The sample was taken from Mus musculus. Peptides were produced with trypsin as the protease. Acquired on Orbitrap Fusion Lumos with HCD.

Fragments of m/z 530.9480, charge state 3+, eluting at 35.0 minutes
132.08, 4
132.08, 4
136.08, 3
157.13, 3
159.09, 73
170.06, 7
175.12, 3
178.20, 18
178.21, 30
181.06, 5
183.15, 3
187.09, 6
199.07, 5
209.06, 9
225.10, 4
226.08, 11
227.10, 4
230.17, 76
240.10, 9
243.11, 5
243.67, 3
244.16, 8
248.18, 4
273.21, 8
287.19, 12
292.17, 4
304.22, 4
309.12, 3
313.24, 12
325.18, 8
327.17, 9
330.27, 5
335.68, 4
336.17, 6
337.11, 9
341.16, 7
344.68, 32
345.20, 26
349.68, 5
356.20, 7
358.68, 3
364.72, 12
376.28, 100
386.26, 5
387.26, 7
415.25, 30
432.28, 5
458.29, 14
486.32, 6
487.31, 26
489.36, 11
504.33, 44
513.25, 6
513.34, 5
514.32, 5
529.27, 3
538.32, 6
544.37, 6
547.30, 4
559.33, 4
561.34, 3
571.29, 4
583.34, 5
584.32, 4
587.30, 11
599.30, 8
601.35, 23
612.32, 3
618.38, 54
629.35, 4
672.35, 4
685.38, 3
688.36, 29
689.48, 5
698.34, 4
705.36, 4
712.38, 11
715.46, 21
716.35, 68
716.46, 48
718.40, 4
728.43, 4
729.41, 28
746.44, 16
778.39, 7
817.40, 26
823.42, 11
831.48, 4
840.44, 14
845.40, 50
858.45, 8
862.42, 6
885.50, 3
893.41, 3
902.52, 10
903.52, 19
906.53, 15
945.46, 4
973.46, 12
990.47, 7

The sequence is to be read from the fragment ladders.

For precursor m/z 530.9480 and charge 3+: neutral mass 1589.822 Da.

The y series goes from the C-terminus, and its starting value is water plus a proton (19.018):
y1 376.28: +357.26 = K(+229.16)
y2 504.33: +128.05 = Q
y3 618.38: +114.05 = N
y4 746.44: +128.06 = Q
Mass difference, last y ion to MH+: 844.39 = a gap of unknown composition

b series from the N-terminal end, starting value H+ (1.007):
b1 287.19: +286.18 = G with the terminal +229.16
b2 415.25: +128.06 = Q
b4 716.35: +301.10 = possibly D + W
b5 845.40: +129.05 = E
b6 973.46: +128.06 = Q
The whole peptide (MH+ - H2O) lies 599.36 above the last b ion, matching a gap of unknown composition

What the steps support is (+229.16)-GQ(301.10 Da)EQNQK(+229.16); they leave the rest open.

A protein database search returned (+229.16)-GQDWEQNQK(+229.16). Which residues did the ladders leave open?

DW accounts for the 301.10 gap (calc. 301.106).
The whole peptide comes to 1589.820 Da, against 1589.822 measured.

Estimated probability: 99%
Annotation: 376.28 -> y1; 230.17 -> cleaved tag; 159.09 -> immonium W; 716.35 -> b4; 618.38 -> y3; 845.40 -> b5; 504.33 -> y2; 415.25 -> b2; 688.36 -> a4; 729.41 -> y4-NH3; 487.31 -> y2-NH3; 817.40 -> a5; 601.35 -> y3-NH3; 746.44 -> y4; 973.46 -> b6; 287.19 -> b1; 858.45 -> y5-NH3; 244.16 -> y2-NH3²⁺; 387.26 -> a2; 486.32 -> y2-H2O; 513.25 -> b3-NH3; 243.11 -> internal-QN; 728.43 -> y4-H2O; 945.46 -> a6